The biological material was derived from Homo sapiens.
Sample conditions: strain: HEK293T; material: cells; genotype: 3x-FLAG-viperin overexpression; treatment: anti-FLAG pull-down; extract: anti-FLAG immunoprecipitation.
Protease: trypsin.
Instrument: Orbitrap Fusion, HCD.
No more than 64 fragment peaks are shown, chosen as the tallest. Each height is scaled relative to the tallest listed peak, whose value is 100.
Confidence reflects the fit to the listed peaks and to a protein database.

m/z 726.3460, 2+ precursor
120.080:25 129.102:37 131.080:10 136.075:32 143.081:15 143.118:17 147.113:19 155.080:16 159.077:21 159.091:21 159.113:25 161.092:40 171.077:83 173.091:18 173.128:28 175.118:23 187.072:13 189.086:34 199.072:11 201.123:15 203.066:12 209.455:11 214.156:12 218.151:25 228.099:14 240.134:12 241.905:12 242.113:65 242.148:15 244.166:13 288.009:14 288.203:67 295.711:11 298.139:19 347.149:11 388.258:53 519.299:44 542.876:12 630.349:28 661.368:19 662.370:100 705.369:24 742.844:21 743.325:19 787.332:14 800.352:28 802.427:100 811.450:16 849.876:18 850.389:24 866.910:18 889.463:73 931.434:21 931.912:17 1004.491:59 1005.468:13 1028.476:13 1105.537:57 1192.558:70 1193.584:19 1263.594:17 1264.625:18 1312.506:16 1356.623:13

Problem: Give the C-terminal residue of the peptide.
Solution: Lysine, symbol K.

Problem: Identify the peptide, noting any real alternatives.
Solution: TSASTDSPWMGLAK
Probability: 0.99
Lower-ranked matches: none

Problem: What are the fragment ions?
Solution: 129.102 y1-H2O; 131.080 int SA-CO; 147.113 y1; 159.077 int SA; 159.091 W immonium; 161.092 a2; 171.077 b2-H2O; 189.086 b2; 201.123 y2-NH3; 203.066 int DS; 218.151 y2; 242.113 b3-H2O; 242.148 int GLA; 347.149 b4; 388.258 y4; 519.299 y5; 705.369 y6; 802.427 y7; 889.463 y8; 1004.491 y9; 1105.537 y10; 1192.558 y11; 1263.594 y12

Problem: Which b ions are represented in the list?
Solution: b2 and b4.